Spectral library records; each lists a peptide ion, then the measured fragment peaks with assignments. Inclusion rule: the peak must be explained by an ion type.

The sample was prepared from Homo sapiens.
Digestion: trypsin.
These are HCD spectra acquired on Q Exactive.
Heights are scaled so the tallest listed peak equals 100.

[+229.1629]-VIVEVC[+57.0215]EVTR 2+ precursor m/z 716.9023
133.04 6 Imm-C(cam)
158.09 12 y1-NH3
173.13 3 internal VT-CO
175.12 35 y1
201.12 4 internal VT
230.17 100 intact tag
259.14 12 y2-NH3
276.17 4 y2
290.08 3 internal C[+57.0215]E
301.24 33 a1
329.24 43 b1
342.20 7 internal IVE
375.24 15 y3
389.15 11 internal EVC[+57.0215]
414.33 6 a2
442.32 26 b2
541.39 18 b3
664.31 4 y5
670.43 36 b4
763.38 14 y6
769.50 20 b5
892.42 11 y7
929.53 10 b6
991.49 25 y8
1058.58 17 b7
1104.57 36 y9
Certainty: confident, 99%

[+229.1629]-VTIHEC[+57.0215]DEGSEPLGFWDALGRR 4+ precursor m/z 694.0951
120.08 18 Imm-F
133.04 6 Imm-C(cam)
159.09 14 Imm-W
175.12 33 y1
183.15 14 internal PL-CO
211.14 7 internal PL
230.17 41 intact tag
267.11 6 internal HE
268.17 7 internal PLG
276.06 8 internal C[+57.0215]D
286.68 24 y5++
301.24 8 a1
329.24 15 b1
340.72 35 b4++
371.21 6 y3-NH3
405.24 22 b5++
412.28 6 b2-H2O
430.29 54 b2
485.25 11 b6++
515.38 21 a3
525.36 20 b3-H2O
539.28 9 y9++
542.77 35 b7++
543.37 100 b3
555.34 15 y5-NH3
572.36 24 y5
607.29 14 b8++
635.80 9 b9++
644.35 41 y11++
652.43 10 a4
670.31 13 b10-H2O++
670.36 10 y6-NH3
679.31 7 b10++
680.43 17 b4
716.34 8 internal PLGFWD
734.83 11 b11-H2O++
743.84 14 b11++
780.90 24 y14++
809.47 12 b5
836.42 10 y15-H2O++
845.42 17 y15++
856.44 14 y7-NH3
902.93 10 y16++
903.44 13 y16++ isotope
982.95 12 y17++
1038.46 6 y18-H2O++
1047.47 11 y18++
1060.53 12 y9-NH3
1270.67 12 y11-NH3
Certainty: confident, 99%